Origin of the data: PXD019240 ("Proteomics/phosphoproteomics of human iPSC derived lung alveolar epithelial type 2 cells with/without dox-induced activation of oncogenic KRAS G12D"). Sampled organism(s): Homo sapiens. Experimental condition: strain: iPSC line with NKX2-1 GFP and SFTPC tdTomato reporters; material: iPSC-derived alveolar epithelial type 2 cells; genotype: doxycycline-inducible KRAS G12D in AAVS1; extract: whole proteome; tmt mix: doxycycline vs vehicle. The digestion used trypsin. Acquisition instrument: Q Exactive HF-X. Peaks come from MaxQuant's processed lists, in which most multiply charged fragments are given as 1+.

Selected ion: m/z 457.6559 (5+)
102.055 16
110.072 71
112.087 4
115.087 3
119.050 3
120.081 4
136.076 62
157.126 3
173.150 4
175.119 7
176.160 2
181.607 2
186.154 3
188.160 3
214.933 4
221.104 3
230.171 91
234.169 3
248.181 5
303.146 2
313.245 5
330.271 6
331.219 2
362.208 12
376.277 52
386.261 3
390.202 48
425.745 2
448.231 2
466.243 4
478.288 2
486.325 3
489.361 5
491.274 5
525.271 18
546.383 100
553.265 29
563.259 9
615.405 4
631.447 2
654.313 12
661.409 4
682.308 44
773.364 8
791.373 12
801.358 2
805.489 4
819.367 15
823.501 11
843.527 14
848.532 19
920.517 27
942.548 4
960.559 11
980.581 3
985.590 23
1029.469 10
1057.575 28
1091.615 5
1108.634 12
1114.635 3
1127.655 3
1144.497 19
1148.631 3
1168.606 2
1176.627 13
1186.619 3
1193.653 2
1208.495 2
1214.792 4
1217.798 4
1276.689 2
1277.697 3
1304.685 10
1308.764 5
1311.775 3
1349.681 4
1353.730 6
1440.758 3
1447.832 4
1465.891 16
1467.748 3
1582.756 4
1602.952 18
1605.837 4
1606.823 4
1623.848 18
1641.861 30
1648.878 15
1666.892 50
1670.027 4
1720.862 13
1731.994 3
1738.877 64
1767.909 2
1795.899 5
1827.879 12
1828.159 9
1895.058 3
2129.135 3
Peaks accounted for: 376.28 y1 +K[+229.1629], 489.36 y2 +L, 546.38 y3 +G, 661.41 y4 +N[+0.9840], 980.58 y6 +YR, 1108.63 y7 +Q, 1465.89 y8 +K[+229.1629], 1602.95 y9 +H, 1731.99 y10 +E, 1895.06 y11 +Y, 390.20 b1 +[+229.1629]-C[+57.0215], 553.27 b2 +Y, 682.31 b3 +E, 819.37 b4 +H, 1176.63 b5 +K[+229.1629], 1304.69 b6 +Q, 1467.75 b7 +Y, 1623.85 b8 +R, 1738.88 b9 +N[+0.9840], 1795.90 b10 +G, 1091.62 y7-17, 801.36 b4-18, 1605.84 b8-18, 1606.82 b8-17, 1720.86 b9-18, 362.21 a1, 525.27 a2, 654.31 a3, 791.37 a4, 1148.63 a5, 1276.69 a6, 1767.91 a10, 448.23 internal QYR, 486.33 internal K[+229.1629]Q, 563.26 internal QYRN[+0.9840], 805.49 internal K[+229.1629]QYR, 102.06 immonium E, 110.07 immonium H, 112.09 immonium R-17, 136.08 immonium Y, 230.17 intact tag, 1277.70 a6 M+1
Suggested sequence: [+229.1629]-C[+57.0215]YEHK[+229.1629]QYRN[+0.9840]GLK[+229.1629]
Match confidence: 0.99
Alternative assignments: none found
Modifications: a TMT 6/10/11-plex tag on the N-terminus, carbamidomethylation on C1, a TMT 6/10/11-plex tag on K5, deamidation on N9 and a TMT 6/10/11-plex tag on K12; Molecular formula: C93[13C]12H165N24[15N]3O27S; Calculated monoisotopic mass: 2283.2403 Da; Share of listed intensity explained: 65%; Backbone bonds with an ion: 11 of 11; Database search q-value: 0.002